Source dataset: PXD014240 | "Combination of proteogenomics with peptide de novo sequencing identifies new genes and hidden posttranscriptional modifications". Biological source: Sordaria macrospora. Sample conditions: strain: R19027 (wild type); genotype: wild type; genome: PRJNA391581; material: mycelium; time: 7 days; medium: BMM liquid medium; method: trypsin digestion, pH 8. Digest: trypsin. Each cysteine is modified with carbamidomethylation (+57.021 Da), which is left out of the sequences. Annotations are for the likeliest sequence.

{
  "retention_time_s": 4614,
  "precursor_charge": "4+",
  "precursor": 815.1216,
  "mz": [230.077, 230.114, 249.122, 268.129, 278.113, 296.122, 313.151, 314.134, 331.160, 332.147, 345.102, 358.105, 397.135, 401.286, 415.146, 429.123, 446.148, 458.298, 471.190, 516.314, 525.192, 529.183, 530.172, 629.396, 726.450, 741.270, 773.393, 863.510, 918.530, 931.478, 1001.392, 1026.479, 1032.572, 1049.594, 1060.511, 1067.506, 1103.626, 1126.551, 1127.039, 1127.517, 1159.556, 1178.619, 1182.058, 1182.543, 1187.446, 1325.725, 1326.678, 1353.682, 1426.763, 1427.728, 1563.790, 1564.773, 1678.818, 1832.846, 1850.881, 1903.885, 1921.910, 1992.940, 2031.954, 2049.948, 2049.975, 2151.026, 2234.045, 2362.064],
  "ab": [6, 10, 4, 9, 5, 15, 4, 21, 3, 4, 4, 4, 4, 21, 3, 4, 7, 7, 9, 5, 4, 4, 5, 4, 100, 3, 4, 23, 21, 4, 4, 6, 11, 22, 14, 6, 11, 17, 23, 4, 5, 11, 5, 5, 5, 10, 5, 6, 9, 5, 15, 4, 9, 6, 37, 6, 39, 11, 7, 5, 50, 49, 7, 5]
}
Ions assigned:
230.077  int(ND)
230.114  int(TQ)
249.122  int(TF)
313.151  int(TTQ-18)
314.134  b3-18
331.160  int(TTQ)
332.147  b3
345.102  int(NDD)
401.286  y3
446.148  int(TNDD)
516.314  y4
629.396  y5
726.450  y6
773.393  y12-18^2+
863.510  y7
1032.572  y8-17
1049.594  y8
1067.506  y19-17^2+
1126.551  y20^2+
1178.619  y9
1182.058  y21-17^2+
1325.725  y10
1426.763  y11
1563.790  y12
1678.818  y13
1832.846  y15-18
1850.881  y15
1903.885  y16-18
1921.910  y16
1992.940  y17
2031.954  y18-18
2049.975  y18
2151.026  y19
2234.045  y20-18
Best candidate: (ac)-STTNDDTTQTTGAAGDDHTFEWHPLDLIR
Confidence in the match: almost certain
Could also be: n/a
PTMs: acetylation on the N-terminus | Calculated monoisotopic mass: 3256.4545 Da | Intensity explained: 73% | Backbone bonds with an ion: 18 of 28 | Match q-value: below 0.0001 | Order not fixed by the main ion series: S1-T3, N4-Q9, G15-D16, L27-R29